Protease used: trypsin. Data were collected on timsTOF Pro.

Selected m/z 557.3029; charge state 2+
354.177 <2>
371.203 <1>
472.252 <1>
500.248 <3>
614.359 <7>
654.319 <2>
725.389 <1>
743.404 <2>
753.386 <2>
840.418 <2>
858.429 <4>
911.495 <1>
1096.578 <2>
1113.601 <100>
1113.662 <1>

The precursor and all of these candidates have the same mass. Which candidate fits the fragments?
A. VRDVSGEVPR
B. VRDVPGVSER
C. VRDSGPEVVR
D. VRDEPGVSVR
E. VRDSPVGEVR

Choice D, VRDEPGVSVR. The number of matched b and y ions is 3 for A, 3 for B, 4 for C, 8 for D and 4 for E.

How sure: 0.99
Fragment assignments: 354.177 b3-NH3, 371.203 b3, 472.252 a4, 500.248 b4, 614.359 y6, 654.319 b6, 725.389 y7-H2O, 743.404 y7, 753.386 b7, 840.418 b8, 858.429 y8, 1113.601 p